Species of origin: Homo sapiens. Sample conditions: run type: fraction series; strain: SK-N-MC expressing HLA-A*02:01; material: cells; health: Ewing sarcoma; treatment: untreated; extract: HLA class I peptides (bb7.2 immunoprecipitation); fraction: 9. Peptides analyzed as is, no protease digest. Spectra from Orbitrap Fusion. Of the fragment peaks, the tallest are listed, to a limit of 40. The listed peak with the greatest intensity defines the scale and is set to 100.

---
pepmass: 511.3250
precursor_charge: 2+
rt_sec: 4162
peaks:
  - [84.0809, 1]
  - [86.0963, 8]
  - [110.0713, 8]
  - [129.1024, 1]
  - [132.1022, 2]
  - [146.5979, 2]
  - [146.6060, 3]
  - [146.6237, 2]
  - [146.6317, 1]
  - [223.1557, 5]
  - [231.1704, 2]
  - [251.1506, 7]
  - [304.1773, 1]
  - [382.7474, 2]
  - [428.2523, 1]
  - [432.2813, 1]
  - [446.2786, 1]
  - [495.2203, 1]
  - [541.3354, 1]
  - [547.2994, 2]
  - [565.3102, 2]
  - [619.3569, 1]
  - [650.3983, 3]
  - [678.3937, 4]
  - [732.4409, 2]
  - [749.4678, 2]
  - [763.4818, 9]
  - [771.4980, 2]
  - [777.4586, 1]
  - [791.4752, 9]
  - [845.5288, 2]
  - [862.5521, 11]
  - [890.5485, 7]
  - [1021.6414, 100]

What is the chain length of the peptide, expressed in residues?
Number of residues: 9.

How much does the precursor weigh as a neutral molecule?
Mass (neutral) 1020.635 Da, computed as (m/z − 1.00728) × 2.

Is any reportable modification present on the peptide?
No, nothing to report.

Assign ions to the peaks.
132.1022: y1 +L | 231.1704: y2 +V | 771.4980: y7 | 251.1506: b2 +HL | 565.3102: b5 +AKD | 678.3937: b6 +L | 791.4752: b7 +L | 890.5485: b8 +V | 304.1773: b3-H2O | 547.2994: b5-H2O | 223.1557: a2 | 650.3983: a6 | 763.4818: a7 | 862.5521: a8 | 1021.6414: p | 428.2523: internal LAKD | 84.0809: imm(K-NH3) | 86.0963: imm(L/I) | 110.0713: imm(H)

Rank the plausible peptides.
HLAKDLLVL 0.99